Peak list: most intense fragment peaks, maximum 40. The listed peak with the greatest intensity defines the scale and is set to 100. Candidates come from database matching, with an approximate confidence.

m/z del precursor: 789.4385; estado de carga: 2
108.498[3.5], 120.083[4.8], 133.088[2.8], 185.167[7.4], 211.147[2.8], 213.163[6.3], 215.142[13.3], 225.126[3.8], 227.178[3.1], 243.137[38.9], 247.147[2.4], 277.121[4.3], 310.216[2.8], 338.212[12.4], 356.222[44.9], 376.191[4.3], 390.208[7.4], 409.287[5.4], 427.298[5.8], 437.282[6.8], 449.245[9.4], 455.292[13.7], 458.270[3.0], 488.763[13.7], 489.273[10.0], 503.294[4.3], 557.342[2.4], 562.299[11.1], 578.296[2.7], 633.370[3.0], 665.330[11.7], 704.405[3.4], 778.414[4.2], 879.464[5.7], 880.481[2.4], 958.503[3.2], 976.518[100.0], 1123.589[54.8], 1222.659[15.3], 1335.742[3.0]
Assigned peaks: 578.296: y5, 665.330: y6 +S, 778.414: y7 +I, 879.464: y8 +T, 976.518: y9 +P, 488.763: y9(2+), 1123.589: y10 +F, 562.299: y10(2+), 1222.659: y11 +V, 1335.742: y12 +L, 243.137: b2 +EL, 356.222: b3 +L, 455.292: b4 +V, 958.503: y9-H2O, 225.126: b2-H2O, 338.212: b3-H2O, 437.282: b4-H2O, 215.142: a2, 427.298: a4, 185.167: internal LV-CO, 213.163: internal LV, 227.178: internal LL, 247.147: internal VF, 120.083: F immonium
Likeliest peptide: ELLVFPTISSTNTR [99%]
Mods: none | Formula: C70H116N18O23 | Precursor mass error: +10.4 ppm | Explained intensity: 85% | Backbone bonds with an ion: 8 of 13 | Source protein: Bifunctional ligase/repressor BirA (birA, A0A7Z8CZF4) | Protein's organism: Carnobacterium divergens | Precursor neutral mass: 1576.862 Da | Residues whose order the peaks leave open: E1-L2, S10-R14

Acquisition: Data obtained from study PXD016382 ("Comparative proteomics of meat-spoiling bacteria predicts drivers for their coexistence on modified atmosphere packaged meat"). Sample conditions: material: bacterial cells; medium: meat simulation medium; time: exponential growth phase. The digestion used trypsin. Acquisition: HCD on Q Exactive HF-X.